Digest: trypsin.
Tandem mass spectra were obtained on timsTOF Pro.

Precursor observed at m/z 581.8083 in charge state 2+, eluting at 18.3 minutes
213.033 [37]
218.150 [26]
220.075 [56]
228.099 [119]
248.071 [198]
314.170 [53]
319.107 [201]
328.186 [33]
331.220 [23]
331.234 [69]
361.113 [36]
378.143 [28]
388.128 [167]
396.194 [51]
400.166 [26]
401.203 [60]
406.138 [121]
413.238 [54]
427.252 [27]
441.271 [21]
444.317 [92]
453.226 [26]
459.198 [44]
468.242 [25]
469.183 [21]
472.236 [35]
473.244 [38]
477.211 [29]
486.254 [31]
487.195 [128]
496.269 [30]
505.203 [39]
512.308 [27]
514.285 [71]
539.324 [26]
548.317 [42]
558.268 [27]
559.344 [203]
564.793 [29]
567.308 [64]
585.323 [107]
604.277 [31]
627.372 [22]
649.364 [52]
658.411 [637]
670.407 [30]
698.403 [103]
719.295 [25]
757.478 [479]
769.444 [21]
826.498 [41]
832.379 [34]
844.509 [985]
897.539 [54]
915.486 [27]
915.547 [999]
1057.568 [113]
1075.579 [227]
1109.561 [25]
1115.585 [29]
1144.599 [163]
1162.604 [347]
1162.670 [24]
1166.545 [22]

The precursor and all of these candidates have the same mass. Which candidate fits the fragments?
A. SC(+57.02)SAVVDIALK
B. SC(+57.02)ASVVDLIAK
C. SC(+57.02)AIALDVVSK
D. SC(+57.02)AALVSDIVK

SC(+57.02)ASVVDLIAK, candidate B. The matched b and y ions number 13 for A, 16 for B, 5 for C and 5 for D.

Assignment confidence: 99%
Ion assignments: 218.15: y2 | 331.23: y3 | 444.32: y4 | 559.34: y5 | 658.41: y6 | 757.48: y7 | 844.51: y8 | 915.55: y9 | 1075.58: y10 | 248.07: b2 | 319.11: b3 | 406.14: b4 | 505.20: b5 | 604.28: b6 | 719.30: b7 | 832.38: b8 | 826.50: y8-H2O | 897.54: y9-H2O | 1057.57: y10-H2O | 388.13: b4-H2O | 487.20: b5-H2O | 220.08: a2 | 378.14: a4 | 477.21: a5 | 1162.60: p | 314.17: int(VVD) | 328.19: int(VDL) | 401.20: int(SVVD) | 413.24: int(DLIA) | 427.25: int(VVDL) | 441.27: int(VDLI)